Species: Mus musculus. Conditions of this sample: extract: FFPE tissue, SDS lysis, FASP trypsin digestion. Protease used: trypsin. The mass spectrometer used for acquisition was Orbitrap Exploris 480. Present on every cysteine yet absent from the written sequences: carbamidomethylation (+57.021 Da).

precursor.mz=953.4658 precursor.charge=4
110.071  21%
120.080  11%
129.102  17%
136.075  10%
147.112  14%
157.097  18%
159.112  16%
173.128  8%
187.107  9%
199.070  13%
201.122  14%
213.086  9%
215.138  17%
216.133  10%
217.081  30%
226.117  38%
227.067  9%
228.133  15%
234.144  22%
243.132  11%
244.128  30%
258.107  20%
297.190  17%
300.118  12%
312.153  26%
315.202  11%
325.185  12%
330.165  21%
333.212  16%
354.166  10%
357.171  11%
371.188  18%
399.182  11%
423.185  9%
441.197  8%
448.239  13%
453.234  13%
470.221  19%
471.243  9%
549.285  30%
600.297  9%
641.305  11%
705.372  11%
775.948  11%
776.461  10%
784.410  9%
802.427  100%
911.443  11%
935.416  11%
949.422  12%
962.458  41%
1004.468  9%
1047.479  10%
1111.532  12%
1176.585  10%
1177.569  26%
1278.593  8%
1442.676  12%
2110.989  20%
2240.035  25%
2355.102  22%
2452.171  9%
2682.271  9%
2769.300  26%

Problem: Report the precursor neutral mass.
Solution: 3809.834 Da [(m/z − 1.00728) × 4].

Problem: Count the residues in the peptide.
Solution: Peptide length = 35 residues.

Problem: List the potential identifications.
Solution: VGSVQELSELSETVLETLHDAMHETLCPGVTDVSK (high)

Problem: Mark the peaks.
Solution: 147.112 (y1), 234.144 (y2), 333.212 (y3), 448.239 (y4), 549.285 (y5), 705.372 (y7), 802.427 (y8), 962.458 (y9), 1176.585 (y11), 1442.676 (y13), 2110.989 (y19), 2240.035 (y20), 2452.171 (y22), 2682.271 (y24), 2769.300 (y25), 157.097 (b2), 244.128 (b3), 600.297 (b6), 315.202 (y3-H2O), 784.410 (y8-H2O), 1047.479 (y19-NH3^2), 226.117 (b3-H2O), 325.185 (b4-H2O), 911.443 (b9-H2O), 129.102 (a2), 216.133 (a3), 159.112 (int(SV-CO)), 173.128 (int(LS-CO)), 187.107 (int(SV)), 199.070 (int(SE-H2O)), 201.122 (int(LS)), 215.138 (int(TL)), 217.081 (int(SE)), 228.133 (int(VQ)), 243.132 (int(EL)), 258.107 (int(QE)), 312.153 (int(ELS-H2O)), 330.165 (int(ELS)), 371.188 (int(QEL)), 470.221 (int(PGVTD)), 110.071 (imm(H))

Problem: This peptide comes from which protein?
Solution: Collagen alpha-3(VI) chain (Col6a3, E9PWQ3), residues 1796 to 1830.

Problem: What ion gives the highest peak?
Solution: mz=802.427; ion=y8; description=the last 8 residues (PGVTDVSK), charge 1+

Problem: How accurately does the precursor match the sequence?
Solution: m/z calculated: 953.4658. Resulting error: 0.0 ppm.